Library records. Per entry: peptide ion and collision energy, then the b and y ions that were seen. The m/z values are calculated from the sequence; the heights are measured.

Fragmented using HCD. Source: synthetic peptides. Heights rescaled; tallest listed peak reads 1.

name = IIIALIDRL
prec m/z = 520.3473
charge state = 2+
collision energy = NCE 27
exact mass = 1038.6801
mz|rel. int.|annotation
813.5193|1.000|y7
227.1754|0.507|b2
700.4352|0.474|y6
629.3981|0.271|y5
516.3140|0.162|y4
411.2966|0.124|b4
340.2595|0.107|b3
132.1019|0.096|y1
403.2299|0.085|y3
926.6033|0.068|y8
407.2633|0.052|y7 2+
524.3807|0.036|b5
288.2030|0.031|y2

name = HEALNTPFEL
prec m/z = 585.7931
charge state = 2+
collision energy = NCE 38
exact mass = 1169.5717
mz|rel. int.|annotation
666.3206|1.000|b6
267.1088|0.806|b2
565.2729|0.747|b5
451.2299|0.605|b4
338.1459|0.544|b3
132.1019|0.418|y1
910.4418|0.131|b8
333.6639|0.110|b6 2+
505.2657|0.108|y4
520.2458|0.051|b9 2+
283.1401|0.050|b5 2+
261.1445|0.032|y2
408.2129|0.026|y3
1039.4844|0.025|b9

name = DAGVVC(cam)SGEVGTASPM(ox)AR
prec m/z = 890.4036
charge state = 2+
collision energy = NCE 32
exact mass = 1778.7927
mz|rel. int.|annotation
244.0928|1.000|b3
343.1612|0.973|b4
806.3825|0.906|y8
1338.5776|0.753|y13
1178.5470|0.482|y12
905.4509|0.424|y9
1437.6461|0.422|y14
1091.5150|0.393|y11
490.2442|0.354|y4
577.2762|0.298|y5
442.2296|0.226|b5
648.3134|0.195|y6
187.0713|0.188|b2
749.3610|0.162|y7
1034.4935|0.116|y10
875.3564|0.084|b9
175.1190|0.075|y1
602.2603|0.072|b6
689.2923|0.066|b7
246.1561|0.051|y2
974.4247|0.047|b10
669.7925|0.019|y13 2+
746.3138|0.016|b8
719.3267|0.016|y14 2+

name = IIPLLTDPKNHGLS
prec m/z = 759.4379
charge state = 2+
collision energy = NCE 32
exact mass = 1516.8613
mz|rel. int.|annotation
646.3539|1.000|y12 2+
752.4050|0.701|y7
324.2282|0.298|b3
968.4796|0.235|y9
1081.5636|0.230|y10
1291.7004|0.227|y12
227.1754|0.155|b2
541.2855|0.151|y10 2+
867.4319|0.092|y8
597.8275|0.067|y11 2+
413.2143|0.066|y4
1194.6477|0.062|y11
527.2573|0.054|y5
437.3122|0.052|b4
702.8959|0.049|y13 2+
484.7434|0.025|y9 2+
376.7061|0.023|y7 2+
655.3522|0.017|y6
650.3746|0.016|b12 2+
550.3963|0.013|b5
219.1339|0.009|y2
110.0706|0.005|imm(H)

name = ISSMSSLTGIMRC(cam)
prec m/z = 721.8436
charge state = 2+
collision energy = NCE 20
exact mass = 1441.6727
mz|rel. int.|annotation
737.3433|1.000|y6
636.2956|0.777|y5
466.1901|0.556|y3
1024.4915|0.520|y9
937.4594|0.490|y8
201.1234|0.265|b2
632.8231|0.259|b12 2+
1242.5640|0.254|y11
665.3016|0.249|y12 2+
621.7856|0.248|y11 2+
850.4274|0.243|y7
179.0485|0.220|y1
335.1496|0.210|y2
706.3440|0.188|b7
579.2742|0.161|y4
1264.6388|0.153|b12
288.1554|0.150|b3
1155.5319|0.140|y10
1108.5377|0.128|b11
1329.5959|0.115|y12
419.1959|0.109|b4
506.2279|0.108|b5
593.2599|0.106|b6
578.2696|0.082|y10 2+
864.4131|0.065|b9

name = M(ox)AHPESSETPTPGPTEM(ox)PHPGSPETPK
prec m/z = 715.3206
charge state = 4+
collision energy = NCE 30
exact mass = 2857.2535
mz|rel. int.|annotation
837.8932|1.000|y16 2+
558.9313|0.628|y16 3+
986.3884|0.452|b9
789.3669|0.280|y15 2+
760.8561|0.243|y14 2+
885.3407|0.239|b8
812.4149|0.216|y8
244.1656|0.161|y2
356.1387|0.117|b3
507.5732|0.102|y14 3+
1184.4888|0.090|b11
1046.5265|0.084|y10
571.3086|0.069|y5
493.6978|0.059|b9 2+
936.9435|0.058|y18 2+
406.7111|0.056|y8 2+
888.4171|0.050|y17 2+
712.3297|0.043|y13 2+
669.2661|0.043|b6
592.7480|0.043|b11 2+
345.2133|0.039|y3
756.2981|0.035|b7
582.2341|0.034|b5
542.2242|0.027|b10 2+
624.9647|0.022|y18 3+
661.8059|0.019|y12 2+
949.4738|0.014|y9
443.1740|0.013|b8 2+
592.6138|0.011|y17 3+
597.2846|0.009|y11 2+
526.5803|0.008|y15 3+
658.3406|0.008|y6
147.1128|0.008|y1
453.1915|0.007|b4

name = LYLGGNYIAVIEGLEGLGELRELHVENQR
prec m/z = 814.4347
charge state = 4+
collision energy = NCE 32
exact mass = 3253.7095
mz|rel. int.|annotation
277.1547|1.000|b2
1181.1296|0.448|y21 2+
975.0136|0.400|y17 2+
825.4395|0.397|y14 2+
825.4503|0.397|y22 3+
1039.5349|0.387|y18 2+
1096.0769|0.358|y19 2+
1145.6111|0.228|y20 2+
889.9608|0.216|y15 2+
740.3868|0.176|y12 2+
1237.6718|0.150|y22 2+
946.5029|0.107|y16 2+
647.3547|0.100|y10 2+
175.1190|0.084|y1
618.3246|0.079|b6
417.2205|0.074|y3
782.3904|0.072|y6
390.2387|0.071|b3
781.3879|0.065|b7
342.1772|0.061|y8 3+
645.3315|0.057|y5
965.5091|0.056|b9
447.2602|0.054|b4
693.3590|0.048|y18 3+
1064.5775|0.044|b10
448.2408|0.044|y7 2+
391.6988|0.043|y6 2+
546.2631|0.041|y4
796.9288|0.039|y13 2+
895.4744|0.037|y7
650.3448|0.036|y17 3+
787.7556|0.036|y21 3+
731.0537|0.034|y19 3+
631.3376|0.032|y16 3+
894.4720|0.027|b8
1319.2034|0.026|y23 2+
764.0765|0.024|y20 3+
593.6430|0.024|y15 3+
303.1775|0.020|y2
590.8127|0.018|y9 2+
711.8760|0.017|y11 2+
504.2816|0.012|b5

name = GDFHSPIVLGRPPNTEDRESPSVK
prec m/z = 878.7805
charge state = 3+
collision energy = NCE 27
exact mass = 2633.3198
mz|rel. int.|annotation
1046.0632|1.000|y19 2+
1089.5793|0.468|y20 2+
544.2150|0.422|b5
457.1830|0.187|b4
834.9186|0.084|y15 2+
891.4607|0.080|y16 2+
940.9949|0.041|y17 2+
802.4418|0.040|y7
917.4687|0.036|y8
1158.1088|0.033|y21 2+
916.9500|0.024|b17 2+
1244.6144|0.022|b23 2+
997.5369|0.021|y18 2+
147.1128|0.021|y1
966.5043|0.021|b9
754.3519|0.019|b7
853.4203|0.017|b8
430.2660|0.016|y4
859.4365|0.015|b16 2+
1103.0378|0.014|b20 2+
728.3574|0.013|y13 2+
1455.7074|0.012|y13
806.4079|0.011|y14 2+

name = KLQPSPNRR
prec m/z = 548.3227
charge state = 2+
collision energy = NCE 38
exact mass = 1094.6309
mz|rel. int.|annotation
175.1190|1.000|y1
726.4006|0.234|y6
427.7332|0.116|y7 2+
363.7039|0.115|y6 2+
370.2449|0.103|b3
242.1863|0.066|b2
542.3157|0.040|y4
921.5265|0.040|b8
967.5432|0.033|y8

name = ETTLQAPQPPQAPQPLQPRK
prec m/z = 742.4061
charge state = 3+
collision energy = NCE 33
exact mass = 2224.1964
mz|rel. int.|annotation
678.8909|1.000|y12 2+
963.5734|0.242|y8
738.4621|0.148|y6
1356.7747|0.127|y12
791.4467|0.123|y14 2+
826.9652|0.103|y15 2+
1259.7219|0.087|y11
400.2667|0.085|y3
1034.6106|0.061|y9
332.1452|0.057|b3
630.3646|0.056|y11 2+
482.2903|0.039|y8 2+
528.3253|0.038|y4
369.7347|0.032|y6 2+
644.3250|0.028|b6
890.9945|0.026|y16 2+
947.5365|0.022|y17 2+
1162.6691|0.019|y10
517.8089|0.017|y9 2+
231.0975|0.017|b2
866.5207|0.010|y7
445.2293|0.010|b4
1581.8860|0.006|y14
641.4093|0.006|y5
573.2878|0.006|b5
869.4363|0.006|b8
581.8382|0.005|y10 2+

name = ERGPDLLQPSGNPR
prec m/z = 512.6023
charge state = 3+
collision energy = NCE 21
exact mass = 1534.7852
mz|rel. int.|annotation
627.3209|1.000|y6
314.1641|0.507|y6 2+
455.2431|0.351|b8 2+
391.2138|0.284|b7 2+
668.3362|0.268|b6
781.4203|0.197|b7
909.4789|0.146|b8
755.3795|0.064|y7
334.6718|0.054|b6 2+
378.1934|0.047|y7 2+
530.2681|0.043|y5
555.2521|0.032|b5
443.2361|0.029|y4
272.1717|0.019|y2
503.7694|0.011|b9 2+
265.6377|0.007|y5 2+
547.2855|0.007|b10 2+
434.7354|0.004|y8 2+
386.2146|0.004|y3
286.1510|0.004|b2
175.1190|0.002|y1
632.8177|0.002|b12 2+
491.2774|0.001|y9 2+
440.2252|0.001|b4
278.1297|0.001|b5 2+
625.8280|0.001|y12 2+

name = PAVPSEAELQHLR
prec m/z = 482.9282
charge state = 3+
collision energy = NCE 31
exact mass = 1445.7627
mz|rel. int.|annotation
590.3094|1.000|y10 2+
169.0972|0.696|b2
268.1656|0.236|b3
553.3205|0.188|y4
425.2619|0.171|y3
666.4045|0.139|y5
581.2930|0.134|b6
639.8437|0.121|y11 2+
866.4843|0.121|y7
175.1190|0.119|y1
1082.5588|0.101|y9
541.7831|0.101|y9 2+
795.4471|0.099|y6
995.5269|0.075|y8
498.2671|0.066|y8 2+
781.3727|0.059|b8
288.2030|0.050|y2
675.3622|0.042|y12 2+
652.3301|0.042|b7
433.7458|0.040|y7 2+
333.7059|0.032|y5 2+
1179.6117|0.032|y10
580.2908|0.021|b11 2+
398.2272|0.020|y6 2+
213.1346|0.018|y3 2+

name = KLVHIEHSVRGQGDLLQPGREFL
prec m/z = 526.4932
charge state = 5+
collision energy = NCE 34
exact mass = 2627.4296
mz|rel. int.|annotation
718.3882|1.000|y6
778.9182|0.917|b14 2+
519.6146|0.685|b14 3+
835.4603|0.383|b15 2+
132.1019|0.269|y1
359.6978|0.260|y6 2+
621.3355|0.109|y5
557.3093|0.105|b15 3+
715.3754|0.082|y13 2+
478.3136|0.044|b4
892.0023|0.032|b16 2+
341.2547|0.029|b3
591.3977|0.027|b5
429.2532|0.024|b7 2+
721.4048|0.022|b13 2+
846.4468|0.018|y7
408.2129|0.018|y3
564.3140|0.015|y4
242.1863|0.014|b2
692.8940|0.013|b12 2+
279.1703|0.012|y2
472.7693|0.011|b8 2+
628.8647|0.010|b11 2+
600.3540|0.010|b10 2+